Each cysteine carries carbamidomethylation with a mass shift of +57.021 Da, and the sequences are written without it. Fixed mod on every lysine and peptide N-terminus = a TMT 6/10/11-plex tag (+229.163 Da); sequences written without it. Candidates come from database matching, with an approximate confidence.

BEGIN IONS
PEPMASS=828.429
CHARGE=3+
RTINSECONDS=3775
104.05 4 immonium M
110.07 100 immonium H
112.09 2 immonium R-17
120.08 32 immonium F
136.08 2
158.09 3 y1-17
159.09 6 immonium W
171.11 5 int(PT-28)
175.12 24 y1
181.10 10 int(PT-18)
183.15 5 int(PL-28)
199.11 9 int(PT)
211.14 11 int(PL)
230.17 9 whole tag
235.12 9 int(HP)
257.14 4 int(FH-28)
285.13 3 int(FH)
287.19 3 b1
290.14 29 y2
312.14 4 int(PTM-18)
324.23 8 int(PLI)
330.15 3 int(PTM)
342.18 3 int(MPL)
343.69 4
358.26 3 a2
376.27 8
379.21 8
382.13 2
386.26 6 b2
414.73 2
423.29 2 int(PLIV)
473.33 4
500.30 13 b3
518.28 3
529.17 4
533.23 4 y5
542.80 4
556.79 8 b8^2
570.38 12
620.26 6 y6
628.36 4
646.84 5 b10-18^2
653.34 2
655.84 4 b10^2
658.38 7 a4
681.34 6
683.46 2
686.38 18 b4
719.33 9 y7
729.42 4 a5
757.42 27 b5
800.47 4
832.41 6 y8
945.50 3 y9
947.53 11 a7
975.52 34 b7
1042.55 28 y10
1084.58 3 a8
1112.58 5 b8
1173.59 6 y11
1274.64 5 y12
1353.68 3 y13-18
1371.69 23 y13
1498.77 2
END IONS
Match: GVNWAAFHPTMPLIVSGADDR
Match confidence: 99%
Theoretical neutral mass: 2482.2630 Da
Intensity explained: 88%
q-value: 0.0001
Taxon: Homo sapiens
Measured neutral mass: 2482.265 Da
Residues the ladder does not order: A6-F7, G17-D19

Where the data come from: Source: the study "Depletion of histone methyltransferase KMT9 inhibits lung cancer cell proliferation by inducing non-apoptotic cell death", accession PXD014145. Species: Homo sapiens. Experimental condition: strain: A549; material: cells; time: 3 days after transfection; medium: DMEM with 10% fetal calf serum; mixed conditions: siControl and siKMT9alpha knock-down, 4 replicates each. Proteins were digested with trypsin. Acquisition details: instrument Q Exactive, fragmentation HCD.